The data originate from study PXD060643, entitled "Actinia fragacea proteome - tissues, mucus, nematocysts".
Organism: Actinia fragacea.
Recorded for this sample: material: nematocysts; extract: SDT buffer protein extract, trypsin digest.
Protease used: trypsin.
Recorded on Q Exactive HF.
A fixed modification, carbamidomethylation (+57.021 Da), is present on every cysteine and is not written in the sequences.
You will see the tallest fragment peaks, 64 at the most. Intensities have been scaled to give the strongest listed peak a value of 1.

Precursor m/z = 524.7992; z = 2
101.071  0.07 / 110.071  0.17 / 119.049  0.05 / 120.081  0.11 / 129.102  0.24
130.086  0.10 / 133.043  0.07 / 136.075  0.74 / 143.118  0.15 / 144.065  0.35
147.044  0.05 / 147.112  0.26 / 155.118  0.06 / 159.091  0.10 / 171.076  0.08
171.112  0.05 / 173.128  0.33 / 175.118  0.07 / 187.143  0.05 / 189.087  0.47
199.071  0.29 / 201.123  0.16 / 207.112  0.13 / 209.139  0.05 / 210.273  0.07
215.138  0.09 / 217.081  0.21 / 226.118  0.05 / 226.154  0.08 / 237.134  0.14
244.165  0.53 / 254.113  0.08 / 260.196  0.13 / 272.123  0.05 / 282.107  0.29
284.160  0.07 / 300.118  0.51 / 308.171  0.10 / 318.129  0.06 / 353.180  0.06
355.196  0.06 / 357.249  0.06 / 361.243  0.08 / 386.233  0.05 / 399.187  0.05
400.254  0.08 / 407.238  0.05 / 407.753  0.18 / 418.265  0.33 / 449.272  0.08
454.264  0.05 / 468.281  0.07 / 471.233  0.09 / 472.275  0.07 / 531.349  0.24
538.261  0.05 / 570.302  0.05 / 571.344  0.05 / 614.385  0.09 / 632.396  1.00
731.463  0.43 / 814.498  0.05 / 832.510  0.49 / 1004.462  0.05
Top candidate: DTTVTIGTLK - 0.99
Monoisotopic mass: 1047.5812 Da; Error: +2.5 ppm; Share of listed intensity explained: 58%; Bond coverage: 8 of 9; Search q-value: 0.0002; Protein match: Melanotransferrin-like (LOC116303713, A0A6P8IS45); Position in protein: 121-130; Observed mass: 1047.584 Da
What each peak is:
m/z 129.102: y1-H2O
m/z 130.086: y1-NH3
m/z 143.118: int. IG-CO
m/z 147.112: y1
m/z 171.112: int. IG
m/z 173.128: int. TV-CO
m/z 187.143: int. TI-CO
m/z 189.087: a2
m/z 199.071: b2-H2O
m/z 201.123: int. TV
m/z 215.138: int. TI
m/z 217.081: b2
m/z 260.196: y2
m/z 300.118: b3-H2O
m/z 318.129: b3
m/z 361.243: y3
m/z 399.187: b4-H2O
m/z 400.254: y4-H2O
m/z 407.753: y8-H2O++
m/z 418.265: y4
m/z 531.349: y5
m/z 614.385: y6-H2O
m/z 632.396: y6
m/z 731.463: y7
m/z 814.498: y8-H2O
m/z 832.510: y8
Likely co-fragmented peptide: YAVHVTCGDVDIPK, 3+, precursor 525.26. Ions: y2 244.165, y3 357.249, b4 471.233, y4 472.275, b5 570.302, y5 571.344, y9 1004.462